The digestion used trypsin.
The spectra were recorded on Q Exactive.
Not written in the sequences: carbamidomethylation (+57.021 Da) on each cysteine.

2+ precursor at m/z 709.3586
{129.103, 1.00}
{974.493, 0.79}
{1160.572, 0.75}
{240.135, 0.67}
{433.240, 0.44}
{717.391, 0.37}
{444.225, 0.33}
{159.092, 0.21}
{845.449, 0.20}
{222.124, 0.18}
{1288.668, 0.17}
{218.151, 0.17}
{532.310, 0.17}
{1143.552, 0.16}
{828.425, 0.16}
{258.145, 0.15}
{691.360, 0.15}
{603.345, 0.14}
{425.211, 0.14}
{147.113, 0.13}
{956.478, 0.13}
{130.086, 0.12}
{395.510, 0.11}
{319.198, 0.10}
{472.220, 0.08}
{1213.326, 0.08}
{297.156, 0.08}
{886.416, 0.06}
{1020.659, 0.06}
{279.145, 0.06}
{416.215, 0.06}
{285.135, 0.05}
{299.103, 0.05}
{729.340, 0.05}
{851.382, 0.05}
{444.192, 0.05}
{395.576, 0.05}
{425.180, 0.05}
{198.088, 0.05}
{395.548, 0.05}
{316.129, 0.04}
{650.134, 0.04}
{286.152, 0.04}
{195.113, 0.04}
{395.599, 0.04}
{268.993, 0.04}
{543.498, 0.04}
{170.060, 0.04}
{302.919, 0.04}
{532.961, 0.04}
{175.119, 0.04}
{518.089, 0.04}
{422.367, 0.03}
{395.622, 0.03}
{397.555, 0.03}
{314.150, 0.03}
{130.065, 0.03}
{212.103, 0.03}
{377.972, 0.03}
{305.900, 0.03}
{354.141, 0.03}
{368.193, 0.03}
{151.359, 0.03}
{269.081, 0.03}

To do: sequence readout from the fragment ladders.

The 2+ precursor at m/z 709.3586 corresponds to a neutral mass of 1416.703 Da.

The y series is read from the C-terminus and starts from water plus a proton (19.018):
y1 147.113: +128.095 = K
y2 218.151: +71.038 = A
y3 319.198: +101.047 = T
y4 433.240: +114.042 = N
y5 532.310: +99.070 = V
y6 603.345: +71.035 = A
y7 717.391: +114.046 = N
y8 845.449: +128.058 = Q
y9 974.493: +129.044 = E
y10 1160.572: +186.079 = W
y11 1288.668: +128.096 = K
From the end of the y ladder to the whole peptide (MH+): 129.04 = E

The b-ion series, read from the N-terminus, with a start of 1.007 (one proton):
b2 258.145: +257.138 = maybe E + K, or R + T; order not shown
b3 444.225: +186.080 = W
b ion 886.416: +442.191 = a gap (residues unknown)

Peptide: EKWEQNAVNTAK | calculated mass: 1416.700 Da.

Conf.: 99%
Marked peaks:
147.11  y1
218.15  y2
319.20  y3
433.24  y4
532.31  y5
603.35  y6
717.39  y7
845.45  y8
974.49  y9
1160.57  y10
1288.67  y11
258.15  b2
444.23  b3
886.42  b7
129.10  y1-H2O
130.09  y1-NH3
416.22  y4-NH3
828.43  y8-NH3
956.48  y9-H2O
1143.55  y10-NH3
240.14  b2-H2O
316.13  internal WE
444.19  internal WEQ
159.09  immonium W